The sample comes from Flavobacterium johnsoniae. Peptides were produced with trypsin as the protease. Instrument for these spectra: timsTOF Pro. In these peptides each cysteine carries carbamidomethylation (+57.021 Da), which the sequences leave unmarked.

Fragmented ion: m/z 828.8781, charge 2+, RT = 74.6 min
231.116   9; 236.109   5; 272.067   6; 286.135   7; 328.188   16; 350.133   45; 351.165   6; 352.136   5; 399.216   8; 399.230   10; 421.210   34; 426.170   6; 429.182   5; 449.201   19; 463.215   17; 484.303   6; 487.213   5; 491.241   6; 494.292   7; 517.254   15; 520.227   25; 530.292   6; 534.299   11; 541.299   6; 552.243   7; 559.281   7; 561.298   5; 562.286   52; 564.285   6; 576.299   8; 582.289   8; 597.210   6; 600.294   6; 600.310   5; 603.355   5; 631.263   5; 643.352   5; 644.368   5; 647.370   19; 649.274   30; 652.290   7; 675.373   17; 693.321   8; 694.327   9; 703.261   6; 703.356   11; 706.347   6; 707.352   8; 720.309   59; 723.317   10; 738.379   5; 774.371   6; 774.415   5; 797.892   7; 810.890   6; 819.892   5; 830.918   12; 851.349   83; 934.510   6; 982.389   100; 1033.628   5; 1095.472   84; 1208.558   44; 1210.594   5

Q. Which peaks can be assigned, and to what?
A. 520.227 = y4+, 649.274 = y5+, 720.309 = y6+, 851.349 = y7+, 982.389 = y8+, 1095.472 = y9+, 1208.558 = y10+, 350.133 = b3+, 449.201 = b4+, 562.286 = b5+, 675.373 = b6+, 631.263 = y5-H2O+, 421.210 = a4+, 328.188 = int DVI

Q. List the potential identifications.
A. YADVILMMAECNAR (confidence 99%)